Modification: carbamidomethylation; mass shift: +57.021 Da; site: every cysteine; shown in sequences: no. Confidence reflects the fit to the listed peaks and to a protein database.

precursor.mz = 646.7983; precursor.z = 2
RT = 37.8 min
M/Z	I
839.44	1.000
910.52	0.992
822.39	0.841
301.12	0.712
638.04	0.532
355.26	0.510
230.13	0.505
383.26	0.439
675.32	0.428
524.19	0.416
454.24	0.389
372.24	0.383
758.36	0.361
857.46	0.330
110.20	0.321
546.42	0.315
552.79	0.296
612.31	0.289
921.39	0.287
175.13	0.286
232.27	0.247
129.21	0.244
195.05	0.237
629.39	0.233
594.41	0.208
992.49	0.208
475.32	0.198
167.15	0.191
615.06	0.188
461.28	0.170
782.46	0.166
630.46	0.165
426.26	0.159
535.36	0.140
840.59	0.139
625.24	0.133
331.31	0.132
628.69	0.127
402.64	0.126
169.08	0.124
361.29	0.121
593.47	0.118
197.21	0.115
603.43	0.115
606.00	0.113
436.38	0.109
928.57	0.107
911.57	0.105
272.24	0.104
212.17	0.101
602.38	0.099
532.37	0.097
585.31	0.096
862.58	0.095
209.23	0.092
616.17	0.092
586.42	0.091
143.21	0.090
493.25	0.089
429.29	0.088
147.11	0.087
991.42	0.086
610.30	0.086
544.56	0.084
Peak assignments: y1 at 175.13; b2-H2O at 212.17; b2 at 230.13; y2 at 232.27; b3 at 301.12; y3 at 331.31; b4 at 372.24; b5-NH3 at 454.24; y9^2+ at 461.28; y11^2+ at 532.37; y6 at 546.42; prec-H2O^2+ at 638.04; y7 at 675.32; y8 at 822.39; y9 at 921.39; y10 at 992.49
Sequences that fit:
#1 DNAAVM(+15.99)EGSAVGR (high, 99%)
PTMs: oxidation on M6; Chemical formula: C50H85N17O21S; Calculated monoisotopic mass: 1291.5827 Da; Precursor error: -0.5 ppm; Intensity explained: 36%; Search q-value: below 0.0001

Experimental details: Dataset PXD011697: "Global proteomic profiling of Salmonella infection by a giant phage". Recorded for this sample: organism: Salmonella enterica serovar Typhimurium; material: cells; medium: M9CA medium with glucose. Protein digestion was performed with trypsin. Mass spectrometer used: Orbitrap Fusion Lumos. Fragment m/z values are accurate only to about 0.5.